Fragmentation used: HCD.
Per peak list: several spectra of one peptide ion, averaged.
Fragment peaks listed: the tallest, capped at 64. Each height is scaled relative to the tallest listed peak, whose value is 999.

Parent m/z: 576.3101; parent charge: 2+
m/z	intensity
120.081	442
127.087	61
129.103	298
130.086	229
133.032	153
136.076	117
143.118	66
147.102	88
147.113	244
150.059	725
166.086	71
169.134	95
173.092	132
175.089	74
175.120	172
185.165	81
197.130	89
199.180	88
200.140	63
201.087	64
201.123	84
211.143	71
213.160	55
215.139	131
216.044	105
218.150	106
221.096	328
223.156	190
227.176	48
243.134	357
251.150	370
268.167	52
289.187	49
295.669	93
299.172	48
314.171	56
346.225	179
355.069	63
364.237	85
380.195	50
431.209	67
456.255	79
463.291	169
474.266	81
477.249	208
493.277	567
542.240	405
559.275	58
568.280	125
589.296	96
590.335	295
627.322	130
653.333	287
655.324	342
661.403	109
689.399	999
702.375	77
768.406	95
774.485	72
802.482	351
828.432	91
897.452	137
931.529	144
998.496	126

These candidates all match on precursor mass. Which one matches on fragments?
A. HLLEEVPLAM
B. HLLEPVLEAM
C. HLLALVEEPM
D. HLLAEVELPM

Candidate B.

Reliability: very high, 99%
Assigned peaks: y1 (150.059), y2 (221.096), a2 (223.156), b2 (251.150), b5 2+ (295.669), int. LEA (314.171), b3-H2O (346.225), b3 (364.237), b4 (493.277), b5 (590.335), a6 (661.403), b6 (689.399), a7 (774.485), b7 (802.482), b8 (931.529)